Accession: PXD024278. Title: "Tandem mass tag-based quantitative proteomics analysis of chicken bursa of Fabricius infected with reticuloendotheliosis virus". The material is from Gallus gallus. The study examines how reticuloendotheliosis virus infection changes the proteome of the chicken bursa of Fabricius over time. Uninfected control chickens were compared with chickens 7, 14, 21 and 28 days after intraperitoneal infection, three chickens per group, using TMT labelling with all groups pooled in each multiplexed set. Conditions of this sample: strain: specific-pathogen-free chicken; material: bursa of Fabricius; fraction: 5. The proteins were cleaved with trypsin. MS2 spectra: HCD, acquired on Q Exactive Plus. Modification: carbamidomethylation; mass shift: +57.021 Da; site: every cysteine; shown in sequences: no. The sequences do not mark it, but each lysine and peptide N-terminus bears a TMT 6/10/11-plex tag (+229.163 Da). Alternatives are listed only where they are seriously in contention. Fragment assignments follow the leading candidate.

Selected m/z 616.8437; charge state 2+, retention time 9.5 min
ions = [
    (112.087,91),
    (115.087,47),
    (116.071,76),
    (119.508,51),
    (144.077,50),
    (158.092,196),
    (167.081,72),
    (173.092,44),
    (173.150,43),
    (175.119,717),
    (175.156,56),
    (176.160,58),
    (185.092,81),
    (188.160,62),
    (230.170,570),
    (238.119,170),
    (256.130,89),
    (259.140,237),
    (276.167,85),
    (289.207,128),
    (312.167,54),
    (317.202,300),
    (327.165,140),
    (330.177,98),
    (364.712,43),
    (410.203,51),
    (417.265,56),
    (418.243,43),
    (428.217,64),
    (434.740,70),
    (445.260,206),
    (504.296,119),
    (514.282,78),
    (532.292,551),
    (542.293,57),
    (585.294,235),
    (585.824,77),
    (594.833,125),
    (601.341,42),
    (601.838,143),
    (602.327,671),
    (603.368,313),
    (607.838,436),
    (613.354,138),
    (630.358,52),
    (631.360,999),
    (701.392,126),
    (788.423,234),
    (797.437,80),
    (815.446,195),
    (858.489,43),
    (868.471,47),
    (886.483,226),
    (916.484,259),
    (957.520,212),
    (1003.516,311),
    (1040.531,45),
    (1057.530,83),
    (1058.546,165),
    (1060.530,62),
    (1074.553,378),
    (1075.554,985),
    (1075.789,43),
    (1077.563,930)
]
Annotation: y1 (175.12), y2 (276.17), y4 (418.24), y6 (602.33), y7 (701.39), y8 (788.42), y9 (916.48), b1 (317.20), b2 (445.26), b3 (532.29), b4 (631.36), b6 (815.45), b7 (886.48), b8 (957.52), y1-NH3 (158.09), y2-NH3 (259.14), y3-NH3 (330.18), y6-NH3 (585.29), b3-H2O (514.28), b4-H2O (613.35), b6-H2O (797.44), b7-H2O (868.47), a1 (289.21), a2 (417.27), a3 (504.30), a4 (603.37), a7 (858.49), precursor-H2O++ (607.84), PS-H2O internal (167.08), AT internal (173.09), PS internal (185.09), PSA-H2O internal (238.12), PSA internal (256.13), PSAA internal (327.17), PSAAT internal (428.22), immonium R-NH3 (112.09), whole tag (230.17)
Best match: SQSVPSAATR
Match confidence: confident, 99%
Molecular formula: C48[13C]4H90N15[15N]O18 | Theoretical neutral mass: 1231.6724 Da | Precursor mass error: +0.4 ppm | Share of listed intensity explained: 67% | Cleavages seen: 8 of 9 | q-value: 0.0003 | Order not fixed by the main ion series: P5-S6